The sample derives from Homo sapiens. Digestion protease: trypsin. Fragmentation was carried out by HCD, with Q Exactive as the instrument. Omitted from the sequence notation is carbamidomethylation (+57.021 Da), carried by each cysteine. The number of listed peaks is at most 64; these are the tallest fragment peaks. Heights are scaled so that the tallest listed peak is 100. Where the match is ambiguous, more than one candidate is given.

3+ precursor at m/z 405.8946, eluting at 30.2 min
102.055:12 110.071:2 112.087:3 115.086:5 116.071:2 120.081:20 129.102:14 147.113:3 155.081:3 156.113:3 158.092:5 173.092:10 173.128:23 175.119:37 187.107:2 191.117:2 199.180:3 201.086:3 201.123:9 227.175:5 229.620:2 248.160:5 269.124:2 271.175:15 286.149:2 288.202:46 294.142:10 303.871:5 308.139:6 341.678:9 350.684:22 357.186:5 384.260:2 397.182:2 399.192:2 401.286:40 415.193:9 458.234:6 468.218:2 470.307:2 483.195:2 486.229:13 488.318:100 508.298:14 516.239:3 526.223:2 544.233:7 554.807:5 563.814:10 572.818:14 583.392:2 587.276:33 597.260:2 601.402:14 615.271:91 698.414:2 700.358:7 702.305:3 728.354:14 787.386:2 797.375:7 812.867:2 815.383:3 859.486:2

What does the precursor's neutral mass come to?
Using (m/z − 1.00728) × 3, the mass is 1214.662 Da.

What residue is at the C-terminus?
Arginine (R).

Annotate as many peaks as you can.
{"y1 +R": 175.119, "y2 +L": 288.202, "y3 +L": 401.286, "y4 +S": 488.318, "y5 +L": 601.402, "y7 +EE": 859.486, "y8 2+ +R": 508.298, "y9 2+ +E": 572.818, "b2 +AE": 201.086, "b3 +R": 357.186, "b4 +E": 486.229, "b5 +E": 615.271, "b5 2+": 308.139, "b6 +L": 728.354, "b7 +S": 815.383, "y1-NH3": 158.092, "y2-NH3": 271.175, "y3-NH3": 384.260, "y4-H2O": 470.307, "y5-H2O": 583.392, "y9-H2O 2+": 563.814, "b4-H2O": 468.218, "b5-H2O": 597.260, "b7-H2O": 797.375, "b7-H2O 2+": 399.192, "a2": 173.092, "a4": 458.234, "a5": 587.276, "a6": 700.358, "int. LS-CO": 173.128, "int. LL-CO": 199.180, "int. LS": 201.123, "int. LL": 227.175, "int. ER": 286.149, "int. ERE-H2O": 397.182, "int. ERE": 415.193, "int. EREE": 544.233, "imm(E)": 102.055, "imm(R-NH3)": 112.087}

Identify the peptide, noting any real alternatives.
AEREELSLLR [0.99]